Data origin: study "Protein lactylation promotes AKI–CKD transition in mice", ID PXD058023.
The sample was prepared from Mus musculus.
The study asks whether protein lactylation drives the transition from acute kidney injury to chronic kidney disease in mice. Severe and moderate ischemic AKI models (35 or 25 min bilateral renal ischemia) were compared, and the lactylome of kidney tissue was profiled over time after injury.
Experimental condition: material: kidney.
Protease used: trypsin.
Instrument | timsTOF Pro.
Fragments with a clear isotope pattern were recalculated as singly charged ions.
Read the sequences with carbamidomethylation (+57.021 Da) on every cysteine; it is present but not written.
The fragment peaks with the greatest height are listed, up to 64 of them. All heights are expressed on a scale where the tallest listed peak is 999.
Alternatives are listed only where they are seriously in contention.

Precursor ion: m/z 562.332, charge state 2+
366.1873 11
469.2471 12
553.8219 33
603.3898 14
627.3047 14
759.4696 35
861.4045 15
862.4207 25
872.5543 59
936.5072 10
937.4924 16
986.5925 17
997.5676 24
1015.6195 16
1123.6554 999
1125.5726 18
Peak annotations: 553.8219 (precursor-NH3++), 603.3898 (y(4)+), 759.4696 (y(6)+), 872.5543 (y(7)+), 986.5925 (y(8)+), 1123.6554 (precursor+)
Best candidate: HNLGVLTK(+86.04)R (prob. 40%)
Neutral mass: 1122.649 Da